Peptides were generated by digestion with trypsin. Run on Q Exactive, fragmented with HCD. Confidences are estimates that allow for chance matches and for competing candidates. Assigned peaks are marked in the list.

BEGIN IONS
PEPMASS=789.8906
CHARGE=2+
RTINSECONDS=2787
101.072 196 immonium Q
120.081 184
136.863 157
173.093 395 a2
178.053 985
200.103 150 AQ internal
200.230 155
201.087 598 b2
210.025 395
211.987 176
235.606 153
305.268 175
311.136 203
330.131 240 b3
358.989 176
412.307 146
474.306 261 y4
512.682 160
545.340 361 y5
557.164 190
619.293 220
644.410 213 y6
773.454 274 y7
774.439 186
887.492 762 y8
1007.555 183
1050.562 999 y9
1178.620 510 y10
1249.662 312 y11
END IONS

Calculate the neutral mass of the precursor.
Mass (neutral) 1577.767 Da, computed as (m/z − 1.00728) × 2.

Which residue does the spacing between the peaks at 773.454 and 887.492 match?
The observed gap, 114.038, agrees with the residue mass of asparagine (N), 114.043.

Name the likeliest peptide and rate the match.
AEEAQYNEVASVLR 99%

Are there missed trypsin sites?
None were missed.

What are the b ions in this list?
b2 and b3.